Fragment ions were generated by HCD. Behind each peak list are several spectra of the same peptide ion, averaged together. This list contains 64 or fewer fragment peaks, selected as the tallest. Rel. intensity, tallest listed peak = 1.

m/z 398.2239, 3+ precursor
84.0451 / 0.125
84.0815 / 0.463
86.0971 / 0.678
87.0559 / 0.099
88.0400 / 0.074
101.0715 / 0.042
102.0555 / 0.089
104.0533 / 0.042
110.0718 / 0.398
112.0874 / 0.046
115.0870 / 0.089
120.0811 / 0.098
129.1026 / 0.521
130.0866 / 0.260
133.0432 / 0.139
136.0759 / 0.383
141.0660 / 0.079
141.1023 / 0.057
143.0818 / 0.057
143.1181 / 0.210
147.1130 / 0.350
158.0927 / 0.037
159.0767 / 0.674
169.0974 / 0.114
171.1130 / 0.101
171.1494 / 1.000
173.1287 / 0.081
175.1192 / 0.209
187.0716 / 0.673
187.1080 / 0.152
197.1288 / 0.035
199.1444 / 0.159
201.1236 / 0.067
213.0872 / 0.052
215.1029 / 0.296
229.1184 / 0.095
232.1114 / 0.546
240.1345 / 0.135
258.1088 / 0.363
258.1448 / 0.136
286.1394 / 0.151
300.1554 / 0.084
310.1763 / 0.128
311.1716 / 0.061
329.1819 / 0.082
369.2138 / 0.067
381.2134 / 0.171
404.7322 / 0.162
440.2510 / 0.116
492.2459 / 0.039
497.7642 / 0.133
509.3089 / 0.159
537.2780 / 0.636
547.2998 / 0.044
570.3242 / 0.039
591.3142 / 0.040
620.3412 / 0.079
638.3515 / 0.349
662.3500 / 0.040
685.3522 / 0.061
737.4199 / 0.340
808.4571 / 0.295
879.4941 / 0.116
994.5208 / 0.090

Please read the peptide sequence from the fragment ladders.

A precursor at m/z 398.2239 with charge 3+ means a neutral mass of 1191.650 Da.

y series, reading in from the C-terminus, initial value water plus a proton (19.018):
y1 147.1130: +128.0952 = K
y2 310.1763: +163.0633 = Y
y3 381.2134: +71.0371 = A
y4 509.3089: +128.0955 = K
y5 638.3515: +129.0426 = E
y6 737.4199: +99.0684 = V
y7 808.4571: +71.0372 = A
y8 879.4941: +71.0370 = A
y9 994.5208: +115.0267 = D
MH+ exceeds the last y ion by 198.14, corresponding to a mass that would fit V + V

So far the sequence reads [198.14 Da]DAAVEKAYK, with masses in place of the unread parts.

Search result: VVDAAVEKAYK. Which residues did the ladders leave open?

- VV: calculated 198.137, observed 198.14
The peptide's calculated mass is 1191.650 Da.

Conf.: 99%
Peak labels:
171.1494 → a2
129.1026 → y1-18
84.0815 → K-17 immonium
136.0759 → Y immonium
258.1088 → int(DAA)
147.1130 → y1
638.3515 → y5
737.4199 → y6
808.4571 → y7
130.0866 → y1-17
381.2134 → y3
404.7322 → y7^2+
509.3089 → y4
199.1444 → b2
286.1394 → int(VDA)
497.7642 → y9^2+
310.1763 → y2
84.0451 → E-18 immonium
440.2510 → y8^2+
879.4941 → y8
994.5208 → y9
102.0555 → E immonium
300.1554 → int(AVE)
329.1819 → int(EKA)
620.3412 → y5-18
88.0400 → D immonium
369.2138 → y6^2+
311.1716 → int(EKA-18)
547.2998 → y10^2+
492.2459 → int(EKAY)